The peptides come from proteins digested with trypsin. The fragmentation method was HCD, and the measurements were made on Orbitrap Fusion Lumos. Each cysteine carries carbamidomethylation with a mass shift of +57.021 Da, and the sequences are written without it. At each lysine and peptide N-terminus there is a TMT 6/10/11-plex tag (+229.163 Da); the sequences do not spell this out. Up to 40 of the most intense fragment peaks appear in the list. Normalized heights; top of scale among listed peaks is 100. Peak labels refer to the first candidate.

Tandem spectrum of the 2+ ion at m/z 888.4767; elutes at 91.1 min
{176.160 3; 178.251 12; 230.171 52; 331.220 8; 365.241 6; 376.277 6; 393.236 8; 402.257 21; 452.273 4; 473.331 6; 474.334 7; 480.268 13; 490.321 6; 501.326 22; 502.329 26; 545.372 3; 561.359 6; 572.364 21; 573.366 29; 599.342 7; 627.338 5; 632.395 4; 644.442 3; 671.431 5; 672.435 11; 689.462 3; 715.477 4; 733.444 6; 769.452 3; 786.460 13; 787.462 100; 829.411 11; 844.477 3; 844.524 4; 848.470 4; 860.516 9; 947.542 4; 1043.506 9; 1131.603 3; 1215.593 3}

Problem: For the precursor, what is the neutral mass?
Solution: Neutral mass = 2 × (m/z − 1.00728) = 1774.939 Da.

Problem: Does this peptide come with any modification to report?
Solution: Yes, oxidation on W4.

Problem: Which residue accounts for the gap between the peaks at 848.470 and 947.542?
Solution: Here the gap is 99.072, a match for valine (V) with its residue mass of 99.068.

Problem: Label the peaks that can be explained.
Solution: 376.28 (y1+), 490.32 (y2+), 561.36 (y3+), 632.40 (y4+), 733.44 (y5+), 848.47 (y6+), 947.54 (y7+), 393.24 (b1+), 480.27 (b2+), 627.34 (b3+), 829.41 (b4+), 1043.51 (b6+), 1215.59 (b8+), 1131.60 (y8-H2O+), 365.24 (a1+), 452.27 (a2+), 599.34 (a3+), 230.17 (intact tag)

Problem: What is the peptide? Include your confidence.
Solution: YSFW(+15.99)VDTAANK [90%]